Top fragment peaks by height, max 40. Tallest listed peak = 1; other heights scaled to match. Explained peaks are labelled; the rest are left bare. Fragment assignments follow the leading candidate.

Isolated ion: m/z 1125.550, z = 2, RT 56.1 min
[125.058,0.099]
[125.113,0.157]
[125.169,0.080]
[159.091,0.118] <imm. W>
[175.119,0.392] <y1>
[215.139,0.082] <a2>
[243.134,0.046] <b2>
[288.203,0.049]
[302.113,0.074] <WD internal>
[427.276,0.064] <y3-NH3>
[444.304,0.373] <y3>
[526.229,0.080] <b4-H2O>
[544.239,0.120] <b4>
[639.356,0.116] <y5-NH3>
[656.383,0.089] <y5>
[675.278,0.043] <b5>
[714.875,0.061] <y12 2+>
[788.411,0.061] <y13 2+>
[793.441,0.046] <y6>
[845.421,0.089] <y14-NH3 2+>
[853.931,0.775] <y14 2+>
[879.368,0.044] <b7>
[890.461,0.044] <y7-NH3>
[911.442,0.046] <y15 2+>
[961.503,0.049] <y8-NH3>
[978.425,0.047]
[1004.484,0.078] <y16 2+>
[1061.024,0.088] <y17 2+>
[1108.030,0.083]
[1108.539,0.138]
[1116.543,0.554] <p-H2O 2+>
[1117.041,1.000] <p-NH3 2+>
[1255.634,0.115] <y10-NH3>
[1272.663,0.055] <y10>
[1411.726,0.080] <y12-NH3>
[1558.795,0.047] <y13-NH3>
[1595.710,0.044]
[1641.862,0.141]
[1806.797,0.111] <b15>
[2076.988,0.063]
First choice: EIWDMFGVFFANHPDLRR
Probability correct: 99%
Elemental formula: C105H148N28O26S | From protein: NADH dehydrogenase [ubiquinone] iron-sulfur protein 3, mitochondrial (NDUFS3, O75489) | Residues: 169-186 | Organism: Homo sapiens

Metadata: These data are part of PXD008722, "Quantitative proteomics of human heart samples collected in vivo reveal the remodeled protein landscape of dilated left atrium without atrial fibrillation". The sample was taken from Homo sapiens. The sample: material: right atrium biopsy; clinical group: mitral valve regurgitation; fraction: 6. Peptides were produced with trypsin as the protease. Spectra were acquired by HCD fragmentation; the instrument was Q Exactive.